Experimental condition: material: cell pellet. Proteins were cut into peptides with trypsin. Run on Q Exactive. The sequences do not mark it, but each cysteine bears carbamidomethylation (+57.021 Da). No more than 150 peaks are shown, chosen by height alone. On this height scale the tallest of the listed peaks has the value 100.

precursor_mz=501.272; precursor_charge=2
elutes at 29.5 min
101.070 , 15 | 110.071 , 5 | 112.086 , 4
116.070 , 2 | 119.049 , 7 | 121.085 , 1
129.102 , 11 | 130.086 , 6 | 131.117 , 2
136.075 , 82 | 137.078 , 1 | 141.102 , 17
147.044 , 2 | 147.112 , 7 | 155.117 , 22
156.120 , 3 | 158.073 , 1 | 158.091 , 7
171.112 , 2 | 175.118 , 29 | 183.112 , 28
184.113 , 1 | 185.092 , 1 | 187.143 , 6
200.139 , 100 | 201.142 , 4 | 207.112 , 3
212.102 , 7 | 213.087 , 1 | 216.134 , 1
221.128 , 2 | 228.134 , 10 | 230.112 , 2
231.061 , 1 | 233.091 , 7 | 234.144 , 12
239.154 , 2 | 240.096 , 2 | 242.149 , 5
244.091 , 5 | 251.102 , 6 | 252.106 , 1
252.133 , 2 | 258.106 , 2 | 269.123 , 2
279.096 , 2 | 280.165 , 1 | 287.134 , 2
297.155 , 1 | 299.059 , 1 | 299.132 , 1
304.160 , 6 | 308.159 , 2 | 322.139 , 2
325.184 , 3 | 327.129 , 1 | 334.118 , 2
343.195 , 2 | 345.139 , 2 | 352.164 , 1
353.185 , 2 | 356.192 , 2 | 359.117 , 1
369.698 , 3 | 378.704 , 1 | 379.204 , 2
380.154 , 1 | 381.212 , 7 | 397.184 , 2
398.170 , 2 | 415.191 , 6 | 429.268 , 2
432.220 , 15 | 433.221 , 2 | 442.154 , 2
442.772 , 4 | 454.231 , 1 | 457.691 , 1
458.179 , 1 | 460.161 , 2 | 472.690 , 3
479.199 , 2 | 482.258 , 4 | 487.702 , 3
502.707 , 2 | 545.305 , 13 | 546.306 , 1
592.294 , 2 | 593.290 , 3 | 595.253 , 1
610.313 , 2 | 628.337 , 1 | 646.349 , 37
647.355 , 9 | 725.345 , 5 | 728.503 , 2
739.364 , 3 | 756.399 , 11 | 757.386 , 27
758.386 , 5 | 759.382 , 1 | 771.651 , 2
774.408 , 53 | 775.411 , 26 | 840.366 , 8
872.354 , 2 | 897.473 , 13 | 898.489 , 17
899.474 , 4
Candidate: NIQTLQER
Match probability: 99%
Modifications: none
Matched intensity: 52%
Order not shown by the fragments: N1-I2
Annotation: 101.070 (imm Q) | 112.086 (imm R-NH3) | 158.091 (y1-NH3) | 175.118 (y1) | 200.139 (a2) | 201.142 (a2 iso1) | 212.102 (internal-QT-H2O) | 228.134 (b2) | 230.112 (internal-QT) | 240.096 (internal-QE-H2O) | 242.149 (internal-IQ) | 258.106 (internal-QE) | 287.134 (y2-NH3) | 304.160 (y2) | 325.184 (internal-IQT-H2O) | 343.195 (internal-IQT) | 356.192 (b3) | 378.704 (y6-H2O++) | 415.191 (y3-NH3) | 432.220 (y3) | 433.221 (y3 iso1) | 545.305 (y4) | 546.306 (y4 iso1) | 628.337 (y5-H2O) | 646.349 (y5) | 647.355 (y5 iso1) | 756.399 (y6-H2O) | 757.386 (y6-NH3) | 758.386 (y6-NH3 iso1) | 774.408 (y6) | 775.411 (y6 iso1)
Likely co-fragmented peptide: YDDQTFSK, charge 2, m/z 502.22; its peaks: 147.112 (y1) | 234.144 (y2) | 279.096 (b2) | 381.212 (y3) | 482.258 (y4) | 725.345 (y6) | 840.366 (y7)